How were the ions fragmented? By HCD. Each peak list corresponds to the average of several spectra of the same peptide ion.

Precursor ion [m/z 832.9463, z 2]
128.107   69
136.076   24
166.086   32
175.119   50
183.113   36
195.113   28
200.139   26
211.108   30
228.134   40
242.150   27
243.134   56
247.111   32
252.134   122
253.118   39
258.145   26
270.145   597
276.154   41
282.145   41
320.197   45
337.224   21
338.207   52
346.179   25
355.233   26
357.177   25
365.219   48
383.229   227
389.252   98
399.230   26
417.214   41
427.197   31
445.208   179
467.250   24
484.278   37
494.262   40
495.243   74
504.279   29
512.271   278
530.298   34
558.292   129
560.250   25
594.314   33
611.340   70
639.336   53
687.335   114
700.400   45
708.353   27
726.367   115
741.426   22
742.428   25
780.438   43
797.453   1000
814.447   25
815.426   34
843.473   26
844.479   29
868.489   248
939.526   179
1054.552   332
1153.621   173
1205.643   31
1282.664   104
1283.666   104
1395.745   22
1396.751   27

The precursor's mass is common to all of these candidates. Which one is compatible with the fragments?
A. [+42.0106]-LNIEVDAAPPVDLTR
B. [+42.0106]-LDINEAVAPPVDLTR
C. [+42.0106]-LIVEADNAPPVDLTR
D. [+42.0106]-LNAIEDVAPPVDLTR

A
Series b and y, matched ions: 17 for A, 8 for B, 8 for C and 10 for D.

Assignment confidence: 99%
Matched peaks: 128.107 [a1]; 175.119 [y1]; 195.113 [int. PP]; 200.139 [int. NI-CO]; 228.134 [int. NI]; 242.150 [a2]; 243.134 [int. IE]; 252.134 [b2-H2O]; 253.118 [b2-NH3]; 270.145 [b2]; 355.233 [a3]; 357.177 [int. NIE]; 365.219 [b3-H2O]; 383.229 [b3]; 389.252 [y3]; 399.230 [y7²⁺]; 484.278 [a4]; 494.262 [b4-H2O]; 495.243 [b4-NH3]; 504.279 [y4]; 512.271 [b4]; 594.314 [b5-NH3]; 611.340 [b5]; 700.400 [y6]; 708.353 [b6-H2O]; 726.367 [b6]; 797.453 [y7]; 868.489 [y8]; 939.526 [y9]; 1054.552 [y10]; 1153.621 [y11]; 1282.664 [y12]; 1283.666 [y12 isotope]; 1395.745 [y13]; 1396.751 [y13 isotope]